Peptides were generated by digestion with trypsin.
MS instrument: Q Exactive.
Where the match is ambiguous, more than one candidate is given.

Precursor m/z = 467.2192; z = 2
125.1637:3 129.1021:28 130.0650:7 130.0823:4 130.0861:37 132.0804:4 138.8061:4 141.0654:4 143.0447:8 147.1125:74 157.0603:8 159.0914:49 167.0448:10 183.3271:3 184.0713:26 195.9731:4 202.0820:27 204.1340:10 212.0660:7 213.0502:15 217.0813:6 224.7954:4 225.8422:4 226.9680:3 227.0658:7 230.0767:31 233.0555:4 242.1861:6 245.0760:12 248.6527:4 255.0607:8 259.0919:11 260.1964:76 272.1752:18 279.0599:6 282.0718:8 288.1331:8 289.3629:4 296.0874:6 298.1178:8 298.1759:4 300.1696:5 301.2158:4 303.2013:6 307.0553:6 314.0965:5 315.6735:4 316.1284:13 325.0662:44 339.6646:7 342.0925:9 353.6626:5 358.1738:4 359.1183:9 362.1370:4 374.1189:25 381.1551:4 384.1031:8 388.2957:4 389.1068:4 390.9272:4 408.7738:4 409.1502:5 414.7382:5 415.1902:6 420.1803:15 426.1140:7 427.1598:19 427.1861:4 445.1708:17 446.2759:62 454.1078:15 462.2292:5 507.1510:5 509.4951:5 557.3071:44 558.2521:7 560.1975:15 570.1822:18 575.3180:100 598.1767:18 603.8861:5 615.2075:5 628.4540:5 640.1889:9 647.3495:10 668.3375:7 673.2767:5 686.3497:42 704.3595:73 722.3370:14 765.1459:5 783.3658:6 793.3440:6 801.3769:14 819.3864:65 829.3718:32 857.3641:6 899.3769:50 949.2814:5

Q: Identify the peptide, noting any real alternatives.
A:
#1 NDEEWLK, 0.99

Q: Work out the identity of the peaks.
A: [(129.10, "y1-H2O"), (130.09, "y1-NH3"), (147.11, "y1"), (159.09, "Imm-W"), (202.08, "a2"), (212.07, "b2-H2O"), (213.05, "b2-NH3"), (217.08, "int. DE-CO"), (227.07, "int. DE-H2O"), (230.08, "b2"), (242.19, "y2-H2O"), (245.08, "int. DE"), (259.09, "int. EE"), (260.20, "y2"), (272.18, "int. WL-CO"), (288.13, "int. EW-CO"), (298.12, "int. EW-H2O"), (300.17, "int. WL"), (316.13, "int. EW"), (342.09, "b3-NH3"), (359.12, "b3"), (374.12, "int. DEE"), (427.16, "int. EEW-H2O"), (445.17, "int. EEW"), (446.28, "y3"), (557.31, "y4-H2O"), (558.25, "int. EEWL"), (560.20, "int. DEEW"), (575.32, "y4"), (686.35, "y5-H2O"), (704.36, "y5"), (801.38, "y6-H2O"), (819.39, "y6")]